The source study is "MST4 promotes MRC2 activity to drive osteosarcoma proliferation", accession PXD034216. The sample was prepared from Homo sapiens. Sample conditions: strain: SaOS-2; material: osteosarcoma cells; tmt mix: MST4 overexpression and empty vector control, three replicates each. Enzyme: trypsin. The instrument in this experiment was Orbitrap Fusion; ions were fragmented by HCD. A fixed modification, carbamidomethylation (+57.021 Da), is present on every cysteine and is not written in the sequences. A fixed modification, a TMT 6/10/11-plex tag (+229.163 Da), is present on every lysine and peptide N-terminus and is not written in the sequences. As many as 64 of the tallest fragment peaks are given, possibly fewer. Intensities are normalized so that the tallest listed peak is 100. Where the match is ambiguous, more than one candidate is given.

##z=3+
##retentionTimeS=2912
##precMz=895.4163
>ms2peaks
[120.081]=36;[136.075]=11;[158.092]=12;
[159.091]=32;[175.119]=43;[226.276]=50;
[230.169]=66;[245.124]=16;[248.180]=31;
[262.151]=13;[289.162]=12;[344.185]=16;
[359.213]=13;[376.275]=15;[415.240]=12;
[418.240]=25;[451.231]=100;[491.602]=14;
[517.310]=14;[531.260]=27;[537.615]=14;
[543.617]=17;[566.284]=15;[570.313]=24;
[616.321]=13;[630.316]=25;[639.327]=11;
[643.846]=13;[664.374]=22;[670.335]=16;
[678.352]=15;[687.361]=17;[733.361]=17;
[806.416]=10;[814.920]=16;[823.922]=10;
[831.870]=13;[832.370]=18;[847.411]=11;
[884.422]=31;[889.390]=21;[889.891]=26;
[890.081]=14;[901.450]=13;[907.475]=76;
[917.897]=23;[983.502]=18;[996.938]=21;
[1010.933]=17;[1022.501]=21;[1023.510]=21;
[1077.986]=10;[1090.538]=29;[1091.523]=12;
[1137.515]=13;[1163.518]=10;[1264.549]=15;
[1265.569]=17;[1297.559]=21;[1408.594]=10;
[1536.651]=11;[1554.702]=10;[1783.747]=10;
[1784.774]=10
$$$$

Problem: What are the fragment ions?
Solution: {"175.119": "y1 +R", "262.151": "y2 +S", "418.240": "y4 +GV", "517.310": "y5 +V", "664.374": "y6 +F", "907.475": "y8 +GW", "1022.501": "y9 +D", "1137.515": "y10 +D", "1297.559": "y11 +C", "1163.518": "y20^2", "359.213": "b1 +E", "531.260": "b3 +GD", "687.361": "b4 +R", "344.185": "b4^2", "901.450": "b6 +VD", "451.231": "b6^2", "566.284": "b8^2 +VM", "630.316": "b9^2 +Q", "831.870": "b12^2 +QCD", "889.390": "b13^2 +D", "917.897": "b14^2 +G", "1010.933": "b15^2 +W", "158.092": "y1-17", "245.124": "y2-17", "1408.594": "y12-17", "1536.651": "y13-17", "670.335": "b4-17", "884.422": "b6-17", "983.502": "b7-17", "120.081": "imm(F)", "159.091": "imm(W)", "230.169": "tag ion", "832.370": "b12^2 iso1", "889.891": "b13^2 iso1", "1023.510": "y9 iso1"}

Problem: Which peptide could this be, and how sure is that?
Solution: EGDRVDVMQQCDDGWFVGVSR
Reliability: almost certain, 99%